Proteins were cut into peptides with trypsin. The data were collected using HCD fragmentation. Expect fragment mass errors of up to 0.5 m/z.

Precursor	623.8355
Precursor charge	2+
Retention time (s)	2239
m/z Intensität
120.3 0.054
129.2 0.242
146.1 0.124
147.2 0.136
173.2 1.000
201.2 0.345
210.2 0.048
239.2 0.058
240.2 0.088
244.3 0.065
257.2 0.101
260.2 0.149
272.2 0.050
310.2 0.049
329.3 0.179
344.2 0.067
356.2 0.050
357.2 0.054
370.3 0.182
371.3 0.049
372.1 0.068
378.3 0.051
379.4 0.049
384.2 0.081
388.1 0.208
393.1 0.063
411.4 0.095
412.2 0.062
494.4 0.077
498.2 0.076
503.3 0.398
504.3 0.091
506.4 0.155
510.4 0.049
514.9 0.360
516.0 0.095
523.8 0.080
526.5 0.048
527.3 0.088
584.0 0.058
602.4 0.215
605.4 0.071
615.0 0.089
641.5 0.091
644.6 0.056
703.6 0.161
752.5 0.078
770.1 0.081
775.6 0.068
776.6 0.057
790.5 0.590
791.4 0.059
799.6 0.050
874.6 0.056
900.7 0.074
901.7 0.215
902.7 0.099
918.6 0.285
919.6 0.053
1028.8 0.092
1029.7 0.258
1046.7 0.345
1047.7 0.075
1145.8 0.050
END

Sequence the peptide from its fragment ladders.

The precursor ion (m/z 623.8355, charge 2+) has a neutral mass of 1245.656 Da.

y-ion series, C-terminus onward, starting at 19.018 (water plus a proton):
y1 147.2: +128.2 = K/Q
y2 260.2: +113.0 = L/I
y3 388.1: +127.9 = K/Q
y4 503.3: +115.2 = D
y5 602.4: +99.1 = V
y6 703.6: +101.2 = T
y7 790.5: +86.9 = S
y8 918.6: +128.1 = K/Q
y9 1046.7: +128.1 = K/Q
y10 1145.8: +99.1 = V
Intact peptide (MH+) less the final y ion: 100.9 = T

Take a proton (1.007) as the start and read the b series from the N-terminus:
b2 201.2: +200.2 = perhaps A + E, or L/I + S, or T + V (order unknown)
b3 329.3: +128.1 = K/Q

TVQQSTVDQLK is the matched peptide, and its calculated mass is 1245.656 Da. The steps do not tell L from I or K from Q, so the letters chosen there are not shown by the ladders.

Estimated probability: 0.99
Peak annotations: 147.2 = y1+ +K, 260.2 = y2+ +L, 388.1 = y3+ +Q, 503.3 = y4+ +D, 602.4 = y5+ +V, 703.6 = y6+ +T, 790.5 = y7+ +S, 918.6 = y8+ +Q, 1046.7 = y9+ +Q, 523.8 = y9++, 1145.8 = y10+ +V, 201.2 = b2+ +TV, 329.3 = b3+ +Q, 129.2 = y1-H2O+, 370.3 = y3-H2O+, 901.7 = y8-NH3+, 1029.7 = y9-NH3+, 514.9 = y9-H2O++, 526.5 = b5-H2O+, 527.3 = b5-NH3+, 173.2 = a2+, 615.0 = precursor-H2O++, 504.3 = y4+ 13C, 791.4 = y7+ 13C, 902.7 = y8-NH3+ 13C, 919.6 = y8+ 13C, 1047.7 = y9+ 13C